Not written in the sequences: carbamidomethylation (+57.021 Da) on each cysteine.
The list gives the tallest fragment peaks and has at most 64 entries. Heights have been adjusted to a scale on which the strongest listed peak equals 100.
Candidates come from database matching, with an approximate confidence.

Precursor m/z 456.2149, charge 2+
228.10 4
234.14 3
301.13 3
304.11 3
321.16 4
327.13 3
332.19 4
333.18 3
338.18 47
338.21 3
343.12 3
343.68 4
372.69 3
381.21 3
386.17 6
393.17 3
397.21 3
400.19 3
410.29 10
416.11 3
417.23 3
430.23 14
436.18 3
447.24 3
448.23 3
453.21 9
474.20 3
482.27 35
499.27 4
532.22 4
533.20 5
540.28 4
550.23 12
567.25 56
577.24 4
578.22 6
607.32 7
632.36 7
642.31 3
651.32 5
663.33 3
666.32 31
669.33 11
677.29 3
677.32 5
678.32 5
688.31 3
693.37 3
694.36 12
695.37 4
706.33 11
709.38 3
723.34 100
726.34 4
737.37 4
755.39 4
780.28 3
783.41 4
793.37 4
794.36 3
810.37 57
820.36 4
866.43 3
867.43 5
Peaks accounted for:
- y(2), 338.18
- y(3), 453.21
- y(4), 567.25
- y(5), 666.32
- y(6), 723.34
- y(7), 810.37
- y(2)-NH3, 321.16
- y(3)-NH3, 436.18
- y(4)-NH3, 550.23
- y(6)-NH3, 706.33
- b(3)-H2O, 228.10
- internal-GVND, 386.17
Ranked matches:
* TSGVNDYR: 0.99
Modifications: none
Molecular formula: C37H58N12O15
Calculated monoisotopic mass: 910.4145 Da
Precursor error: +0.9 ppm
Measured neutral mass: 910.415 Da
Order not fixed by the main ion series: Y7-R8

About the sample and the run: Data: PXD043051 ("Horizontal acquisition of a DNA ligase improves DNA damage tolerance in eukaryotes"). Sample species: Adineta vaga. Experimental condition: material: whole animal soluble protein extract. The sample was digested using trypsin. Data acquired on timsTOF Pro.